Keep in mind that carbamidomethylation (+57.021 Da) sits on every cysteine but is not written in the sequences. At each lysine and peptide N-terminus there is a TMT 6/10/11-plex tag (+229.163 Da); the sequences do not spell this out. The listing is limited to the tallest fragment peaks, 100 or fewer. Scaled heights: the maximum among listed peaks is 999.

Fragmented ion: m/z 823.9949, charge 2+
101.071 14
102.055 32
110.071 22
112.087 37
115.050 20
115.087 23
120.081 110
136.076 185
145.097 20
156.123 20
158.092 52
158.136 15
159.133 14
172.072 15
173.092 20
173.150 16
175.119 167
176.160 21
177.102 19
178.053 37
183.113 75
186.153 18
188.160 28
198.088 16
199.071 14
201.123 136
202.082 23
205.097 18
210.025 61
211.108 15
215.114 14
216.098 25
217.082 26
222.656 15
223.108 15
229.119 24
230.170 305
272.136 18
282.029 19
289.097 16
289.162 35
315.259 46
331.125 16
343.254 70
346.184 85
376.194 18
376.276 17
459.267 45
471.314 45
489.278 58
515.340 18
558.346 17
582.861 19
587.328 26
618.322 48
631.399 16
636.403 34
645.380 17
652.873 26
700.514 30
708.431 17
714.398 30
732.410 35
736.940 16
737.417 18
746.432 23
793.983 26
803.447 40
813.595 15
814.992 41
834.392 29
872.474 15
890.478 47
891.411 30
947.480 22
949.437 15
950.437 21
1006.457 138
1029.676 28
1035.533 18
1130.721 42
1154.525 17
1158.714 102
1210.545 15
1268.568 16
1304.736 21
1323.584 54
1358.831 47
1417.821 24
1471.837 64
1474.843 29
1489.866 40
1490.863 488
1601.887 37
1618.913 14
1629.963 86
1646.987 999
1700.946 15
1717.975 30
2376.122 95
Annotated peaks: {"1646.987": "p", "230.170": "tag ion", "175.119": "y1", "1158.714": "b6", "343.254": "b1", "489.278": "y5", "158.092": "y1-NH3", "618.322": "y6", "1358.831": "b8", "315.259": "a1", "1130.721": "a6", "814.992": "p-H2O++", "112.087": "imm(R-NH3)", "289.162": "y3", "636.403": "b7++", "102.055": "imm(E)", "700.514": "b2", "834.392": "y8", "1029.676": "b5", "652.873": "y10++", "947.480": "y9", "1304.736": "y10", "272.136": "y3-NH3", "376.194": "y4", "515.340": "b5++", "708.431": "b9++", "736.940": "b10++", "813.595": "b3", "215.114": "y2-NH3"}
Peptide candidates: {"LKLSEELSGGR": "99%"}
Mods: only the fixed ones | Molecular formula: C66[13C]8H129N17[15N]2O22 | Theoretical neutral mass: 1645.9769 Da | Cleavages seen: 9 of 10 | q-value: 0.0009 | From protein: Actin-related protein 3 (ACTR3, P61158) | Position in protein: 347-357 | Protein's organism: Homo sapiens | Observed mass: 1645.975 Da

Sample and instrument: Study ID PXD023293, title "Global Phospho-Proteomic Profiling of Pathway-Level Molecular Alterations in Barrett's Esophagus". The sample originates from Homo sapiens. Recorded for this sample: material: esophageal biopsy; multiplexed: Barrett's esophagus, paired adjacent normal and non-Barrett's control biopsies. Proteins were cut into peptides with trypsin. Acquired on Q Exactive HF-X. These are deconvoluted peaks, so an ion of higher charge, the precursor included, can appear at its 1+ m/z.